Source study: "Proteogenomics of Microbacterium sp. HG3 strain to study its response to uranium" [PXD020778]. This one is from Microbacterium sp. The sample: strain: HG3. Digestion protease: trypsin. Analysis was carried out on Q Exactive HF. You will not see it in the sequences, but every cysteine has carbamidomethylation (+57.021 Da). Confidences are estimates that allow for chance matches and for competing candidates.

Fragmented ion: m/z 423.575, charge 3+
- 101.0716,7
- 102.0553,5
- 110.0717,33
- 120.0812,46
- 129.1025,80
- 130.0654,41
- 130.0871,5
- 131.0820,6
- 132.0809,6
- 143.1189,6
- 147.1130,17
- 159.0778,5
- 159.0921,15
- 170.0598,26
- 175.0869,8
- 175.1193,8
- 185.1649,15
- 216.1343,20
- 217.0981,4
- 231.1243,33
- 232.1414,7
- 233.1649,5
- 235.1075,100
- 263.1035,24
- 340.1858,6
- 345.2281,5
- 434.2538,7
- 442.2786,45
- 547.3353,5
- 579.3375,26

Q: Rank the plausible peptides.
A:
1. DFLVSKHPIGR	99%

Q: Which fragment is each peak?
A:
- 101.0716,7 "none"
- 102.0553,5 "none"
- 110.0717,33 "immonium H"
- 120.0812,46 "immonium F"
- 129.1025,80 "none"
- 130.0654,41 "none"
- 130.0871,5 "none"
- 131.0820,6 "none"
- 132.0809,6 "none"
- 143.1189,6 "none"
- 147.1130,17 "none"
- 159.0778,5 "none"
- 159.0921,15 "none"
- 170.0598,26 "none"
- 175.0869,8 "none"
- 175.1193,8 "y1"
- 185.1649,15 "none"
- 216.1343,20 "SK internal"
- 217.0981,4 "none"
- 231.1243,33 "none"
- 232.1414,7 "y2"
- 233.1649,5 "none"
- 235.1075,100 "a2"
- 263.1035,24 "b2"
- 340.1858,6 "none"
- 345.2281,5 "y3"
- 434.2538,7 "none"
- 442.2786,45 "y4"
- 547.3353,5 "none"
- 579.3375,26 "y5"